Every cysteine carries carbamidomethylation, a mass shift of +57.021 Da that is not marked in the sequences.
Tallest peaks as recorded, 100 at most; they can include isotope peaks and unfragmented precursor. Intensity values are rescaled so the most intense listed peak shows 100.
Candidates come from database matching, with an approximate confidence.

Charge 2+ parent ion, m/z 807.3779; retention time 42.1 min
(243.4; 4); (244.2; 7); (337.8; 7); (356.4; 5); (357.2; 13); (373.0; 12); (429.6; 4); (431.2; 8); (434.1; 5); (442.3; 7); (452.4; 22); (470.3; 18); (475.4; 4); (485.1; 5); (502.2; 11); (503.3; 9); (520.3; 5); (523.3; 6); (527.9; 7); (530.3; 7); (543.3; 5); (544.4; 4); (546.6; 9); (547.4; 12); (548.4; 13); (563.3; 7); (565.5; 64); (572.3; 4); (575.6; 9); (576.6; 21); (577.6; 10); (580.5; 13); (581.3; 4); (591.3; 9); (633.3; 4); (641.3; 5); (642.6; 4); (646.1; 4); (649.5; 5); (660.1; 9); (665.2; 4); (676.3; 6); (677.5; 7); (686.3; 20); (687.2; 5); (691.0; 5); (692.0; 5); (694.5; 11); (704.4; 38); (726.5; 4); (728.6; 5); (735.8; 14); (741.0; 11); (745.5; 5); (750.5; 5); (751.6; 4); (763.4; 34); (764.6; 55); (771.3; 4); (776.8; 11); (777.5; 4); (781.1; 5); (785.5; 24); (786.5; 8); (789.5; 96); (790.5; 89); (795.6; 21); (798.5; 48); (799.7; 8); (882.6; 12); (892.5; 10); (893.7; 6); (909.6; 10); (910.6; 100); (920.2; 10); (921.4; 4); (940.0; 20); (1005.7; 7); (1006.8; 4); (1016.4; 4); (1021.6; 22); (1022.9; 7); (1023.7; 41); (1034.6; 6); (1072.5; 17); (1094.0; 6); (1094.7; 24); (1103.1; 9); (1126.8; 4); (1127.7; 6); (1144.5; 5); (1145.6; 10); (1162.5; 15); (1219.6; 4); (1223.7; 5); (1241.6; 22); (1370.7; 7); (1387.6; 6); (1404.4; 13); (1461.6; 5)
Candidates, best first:
1. DQEFAIDTNGAGGQGK(+6.02): 0.99
Elemental formula: C60[13C]6H102N20O27
Calculated mass: 1612.7425 Da
Precursor mass error: -0.7 ppm
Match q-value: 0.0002
Source protein: Filamin-B (Flnb, Q80X90)
Organism: Mus musculus
Precursor neutral mass: 1612.741 Da
Peaks accounted for: {"244.2": "b2", "452.4": "y5", "502.2": "b4-H2O", "520.3": "b4", "523.3": "y6", "580.5": "y7", "581.3": "y7 13C", "591.3": "b5", "686.3": "y14++ or b6-H2O", "694.5": "y8", "704.4": "b6", "777.5": "y9-H2O", "795.6": "y9", "798.5": "precursor-H2O++", "892.5": "y10-H2O or a8", "910.6": "y10", "1005.7": "y11-H2O", "1006.8": "y11-H2O 13C", "1016.4": "b9-H2O", "1023.7": "y11", "1034.6": "b9", "1094.7": "y12", "1144.5": "b11-H2O", "1145.6": "b11-NH3", "1162.5": "b11", "1219.6": "b12", "1223.7": "y13-H2O", "1241.6": "y13", "1370.7": "y14", "1387.6": "b14-NH3", "1461.6": "b15"}

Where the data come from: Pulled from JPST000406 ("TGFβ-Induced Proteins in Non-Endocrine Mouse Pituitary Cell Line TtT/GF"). Species sampled: Mus musculus. Conditions of this sample: strain: TtT/GF; material: cultured cells; silac mix: vehicle (light) and TGFβ (heavy); fraction: fraction 1. Protein digestion was performed with trypsin. The instrument was LTQ Orbitrap. Fragment tolerance: 0.5 m/z.